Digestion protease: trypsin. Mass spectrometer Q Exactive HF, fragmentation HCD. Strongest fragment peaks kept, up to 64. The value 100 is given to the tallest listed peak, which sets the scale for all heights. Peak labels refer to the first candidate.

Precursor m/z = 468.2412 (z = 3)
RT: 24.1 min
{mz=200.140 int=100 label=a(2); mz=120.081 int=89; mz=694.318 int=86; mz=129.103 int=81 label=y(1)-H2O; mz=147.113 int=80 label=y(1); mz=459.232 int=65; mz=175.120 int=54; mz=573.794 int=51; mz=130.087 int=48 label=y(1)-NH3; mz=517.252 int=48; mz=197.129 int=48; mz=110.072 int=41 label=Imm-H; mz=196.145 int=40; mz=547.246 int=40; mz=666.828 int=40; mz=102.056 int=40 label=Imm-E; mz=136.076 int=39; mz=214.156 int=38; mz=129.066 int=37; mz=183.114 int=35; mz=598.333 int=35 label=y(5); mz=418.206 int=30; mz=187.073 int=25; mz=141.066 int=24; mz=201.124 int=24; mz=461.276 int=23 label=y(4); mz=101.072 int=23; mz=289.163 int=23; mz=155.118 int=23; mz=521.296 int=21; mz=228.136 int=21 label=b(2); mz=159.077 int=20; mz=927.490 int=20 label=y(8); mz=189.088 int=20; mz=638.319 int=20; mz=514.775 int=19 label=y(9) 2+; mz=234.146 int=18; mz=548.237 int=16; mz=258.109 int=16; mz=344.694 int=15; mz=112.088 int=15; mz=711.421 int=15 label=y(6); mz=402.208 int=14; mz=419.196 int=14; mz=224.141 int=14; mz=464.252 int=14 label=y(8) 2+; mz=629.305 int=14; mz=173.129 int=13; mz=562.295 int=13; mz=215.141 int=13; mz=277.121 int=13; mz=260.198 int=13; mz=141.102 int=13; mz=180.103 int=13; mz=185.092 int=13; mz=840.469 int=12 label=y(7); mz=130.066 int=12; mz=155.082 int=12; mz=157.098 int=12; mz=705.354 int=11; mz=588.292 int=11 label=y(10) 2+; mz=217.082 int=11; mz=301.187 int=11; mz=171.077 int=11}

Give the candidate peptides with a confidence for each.
NLM(+15.99)TSEIHNTVK
Est. probability: 0.99

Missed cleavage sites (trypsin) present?
Count: 0.

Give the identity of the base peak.
It is a(2) at m/z 200.140: the first 2 residues (NL), charge 1+, minus CO.

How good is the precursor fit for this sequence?
The computed m/z is 468.2380; the error is therefore +6.8 ppm.